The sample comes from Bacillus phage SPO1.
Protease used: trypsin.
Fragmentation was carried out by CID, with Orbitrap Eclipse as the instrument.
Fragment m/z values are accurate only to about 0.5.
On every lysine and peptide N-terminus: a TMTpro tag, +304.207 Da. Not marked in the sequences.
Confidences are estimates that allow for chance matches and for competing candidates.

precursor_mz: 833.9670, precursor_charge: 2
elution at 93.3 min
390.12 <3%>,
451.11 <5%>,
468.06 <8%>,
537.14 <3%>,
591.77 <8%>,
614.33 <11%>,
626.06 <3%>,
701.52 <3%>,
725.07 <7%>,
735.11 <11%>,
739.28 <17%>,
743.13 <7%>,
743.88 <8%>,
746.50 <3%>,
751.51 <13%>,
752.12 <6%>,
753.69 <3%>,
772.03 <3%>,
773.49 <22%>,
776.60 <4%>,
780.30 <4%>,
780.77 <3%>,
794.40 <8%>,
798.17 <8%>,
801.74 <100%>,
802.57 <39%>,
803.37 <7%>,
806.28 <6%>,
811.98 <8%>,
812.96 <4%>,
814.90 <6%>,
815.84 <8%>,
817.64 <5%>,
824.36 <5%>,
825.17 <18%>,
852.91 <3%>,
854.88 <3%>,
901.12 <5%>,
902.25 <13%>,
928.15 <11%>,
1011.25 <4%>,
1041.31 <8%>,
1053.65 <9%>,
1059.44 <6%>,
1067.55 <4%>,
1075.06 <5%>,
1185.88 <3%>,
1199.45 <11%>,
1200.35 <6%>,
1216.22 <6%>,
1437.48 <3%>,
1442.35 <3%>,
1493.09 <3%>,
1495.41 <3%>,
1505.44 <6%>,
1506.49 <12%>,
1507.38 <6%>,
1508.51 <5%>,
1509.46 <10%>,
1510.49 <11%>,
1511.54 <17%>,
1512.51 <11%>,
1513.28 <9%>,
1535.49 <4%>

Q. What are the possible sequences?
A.
1. YSALNAEYK (confidence 99%)

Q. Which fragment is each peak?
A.
b4 739.28
y8 or b8-17 1199.45
y2 614.33
y5 928.15
y6 1041.31
b1 468.06
y3 743.13
y1 451.11
b2-18 537.14
b3 626.06

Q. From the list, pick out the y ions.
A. y1, y2, y3, y5 and y6.

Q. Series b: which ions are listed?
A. b1, b3 and b4.

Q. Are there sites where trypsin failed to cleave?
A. Missed sites: 0.